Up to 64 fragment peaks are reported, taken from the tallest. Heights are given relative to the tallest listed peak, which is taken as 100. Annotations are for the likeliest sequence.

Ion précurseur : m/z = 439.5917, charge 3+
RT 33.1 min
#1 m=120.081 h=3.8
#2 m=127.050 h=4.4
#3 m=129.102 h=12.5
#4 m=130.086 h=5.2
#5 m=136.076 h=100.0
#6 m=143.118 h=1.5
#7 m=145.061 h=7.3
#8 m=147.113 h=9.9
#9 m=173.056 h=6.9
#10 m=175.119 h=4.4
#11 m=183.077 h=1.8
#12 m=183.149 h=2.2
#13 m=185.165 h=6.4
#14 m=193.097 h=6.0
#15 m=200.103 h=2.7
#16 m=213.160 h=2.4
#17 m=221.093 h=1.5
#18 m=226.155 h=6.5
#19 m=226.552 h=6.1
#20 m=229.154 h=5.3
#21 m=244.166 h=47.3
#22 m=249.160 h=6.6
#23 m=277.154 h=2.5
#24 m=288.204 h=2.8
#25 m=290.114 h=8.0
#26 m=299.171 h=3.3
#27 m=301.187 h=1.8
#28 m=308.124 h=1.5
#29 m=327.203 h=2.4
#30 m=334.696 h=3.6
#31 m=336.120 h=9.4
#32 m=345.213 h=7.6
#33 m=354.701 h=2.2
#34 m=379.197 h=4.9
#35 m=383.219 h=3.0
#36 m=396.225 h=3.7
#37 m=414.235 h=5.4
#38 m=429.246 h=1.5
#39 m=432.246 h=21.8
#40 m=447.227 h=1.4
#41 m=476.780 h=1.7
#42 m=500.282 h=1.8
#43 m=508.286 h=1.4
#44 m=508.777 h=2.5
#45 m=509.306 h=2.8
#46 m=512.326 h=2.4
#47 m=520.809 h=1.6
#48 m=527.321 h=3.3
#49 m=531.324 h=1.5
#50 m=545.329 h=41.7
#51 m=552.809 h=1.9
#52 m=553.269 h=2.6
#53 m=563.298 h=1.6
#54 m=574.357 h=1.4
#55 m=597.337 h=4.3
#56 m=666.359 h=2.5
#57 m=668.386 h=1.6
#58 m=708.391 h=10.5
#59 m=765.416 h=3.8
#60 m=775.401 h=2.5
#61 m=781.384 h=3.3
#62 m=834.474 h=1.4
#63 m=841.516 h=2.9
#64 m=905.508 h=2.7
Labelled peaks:
ion	m/z
y1 +K	147.113
y5	574.357
y7 +M[+15.9949]I	834.474
y8 +A	905.508
y10 2+ +AQ	552.809
b2 +VL	213.160
y1-H2O	129.102
y1-NH3	130.086
y8-CH4SO	841.516
y9-H2O 2+	508.286
y9-NH3 2+	508.777
y10-CH4SO 2+	520.809
a2	185.165
Sequence: VLAQAM[+15.9949]IKEGLK 0.65 / something unlisted 0.35
Neutral mass: 1315.753 Da

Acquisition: Sample organism: Fervidobacterium changbaicum. Conditions of this sample: strain: CBS-1; genome: CP026721. Cleaved with trypsin. Recorded on Orbitrap Exploris 480.